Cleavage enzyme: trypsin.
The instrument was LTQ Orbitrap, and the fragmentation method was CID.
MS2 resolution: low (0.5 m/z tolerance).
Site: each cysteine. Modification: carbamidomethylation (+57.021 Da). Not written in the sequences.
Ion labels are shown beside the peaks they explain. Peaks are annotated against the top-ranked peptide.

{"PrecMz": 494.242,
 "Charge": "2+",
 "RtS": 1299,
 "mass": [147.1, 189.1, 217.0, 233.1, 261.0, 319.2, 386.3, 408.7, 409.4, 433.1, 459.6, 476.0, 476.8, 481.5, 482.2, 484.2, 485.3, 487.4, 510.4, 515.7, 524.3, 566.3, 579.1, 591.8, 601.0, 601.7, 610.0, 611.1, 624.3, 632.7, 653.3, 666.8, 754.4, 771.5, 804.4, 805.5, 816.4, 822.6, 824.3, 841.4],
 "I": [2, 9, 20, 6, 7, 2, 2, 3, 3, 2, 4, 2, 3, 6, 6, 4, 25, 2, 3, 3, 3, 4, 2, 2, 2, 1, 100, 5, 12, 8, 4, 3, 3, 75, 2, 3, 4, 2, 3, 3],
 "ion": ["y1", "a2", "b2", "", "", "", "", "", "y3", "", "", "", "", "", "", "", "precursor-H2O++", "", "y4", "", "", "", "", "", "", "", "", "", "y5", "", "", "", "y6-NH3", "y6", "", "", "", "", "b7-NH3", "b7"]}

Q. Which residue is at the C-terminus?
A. Lysine, symbol K.

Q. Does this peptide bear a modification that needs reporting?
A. None to report.

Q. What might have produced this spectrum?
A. SEFNTYVK (firm)

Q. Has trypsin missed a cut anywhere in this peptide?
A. There are none.

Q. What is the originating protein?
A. Flagellar hook-associated protein 1 (flgK, A0A5D0WP00, Acetobacterium wieringae), residues 178 to 185.

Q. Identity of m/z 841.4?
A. Ion: b7. m/z: 841.4. Corresponds to the first 7 residues (SEFNTYV), charge 1+.

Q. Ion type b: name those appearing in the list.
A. b2 and b7.